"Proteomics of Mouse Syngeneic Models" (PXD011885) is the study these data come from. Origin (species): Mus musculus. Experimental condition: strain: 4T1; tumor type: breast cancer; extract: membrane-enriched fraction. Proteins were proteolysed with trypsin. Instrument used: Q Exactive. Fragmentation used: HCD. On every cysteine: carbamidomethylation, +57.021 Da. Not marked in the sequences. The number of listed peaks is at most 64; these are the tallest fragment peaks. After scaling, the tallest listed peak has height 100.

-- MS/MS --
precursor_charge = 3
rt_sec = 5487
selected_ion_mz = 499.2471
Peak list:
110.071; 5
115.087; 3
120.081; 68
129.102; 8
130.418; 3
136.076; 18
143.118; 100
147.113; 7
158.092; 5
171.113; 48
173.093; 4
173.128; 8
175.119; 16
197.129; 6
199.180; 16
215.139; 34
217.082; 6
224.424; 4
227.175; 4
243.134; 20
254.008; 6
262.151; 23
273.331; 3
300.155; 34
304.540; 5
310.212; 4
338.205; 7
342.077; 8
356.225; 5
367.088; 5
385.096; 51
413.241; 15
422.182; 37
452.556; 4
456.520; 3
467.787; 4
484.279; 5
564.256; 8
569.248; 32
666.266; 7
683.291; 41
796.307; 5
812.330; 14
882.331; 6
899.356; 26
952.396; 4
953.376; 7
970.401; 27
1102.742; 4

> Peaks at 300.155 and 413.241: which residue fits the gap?
The spacing of 113.086 matches leucine or isoleucine (L/I), whose residue mass is 113.084.

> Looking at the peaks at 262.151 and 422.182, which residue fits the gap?
Spacing 160.031 -> cysteine (C) with carbamidomethylation, residue mass 160.031.

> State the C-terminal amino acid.
Arginine (R).

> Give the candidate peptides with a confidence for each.
GLELIASENFCSR (99%)

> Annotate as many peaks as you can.
143.118 a2 | 120.081 immonium F | 171.113 b2 | 683.291 y5 | 422.182 y3 | 300.155 b3 | 215.139 internal LE-CO | 569.248 y4 | 970.401 y8 | 899.356 y7 | 262.151 y2 | 243.134 internal LE | 175.119 y1 | 199.180 internal LI-CO | 413.241 b4 | 812.330 y6 | 953.376 y8-NH3 | 666.266 y5-NH3 | 217.082 internal SE | 882.331 y7-NH3 | 158.092 y1-NH3 | 952.396 y8-H2O | 227.175 internal LI

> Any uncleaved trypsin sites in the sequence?
No, none.

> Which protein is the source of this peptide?
Serine hydroxymethyltransferase, mitochondrial (Shmt2, Q9CZN7), residues 70 to 82.

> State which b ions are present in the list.
b2, b3 and b4.

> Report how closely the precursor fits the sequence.
theoretical_mz=499.2452; error=+3.9 ppm.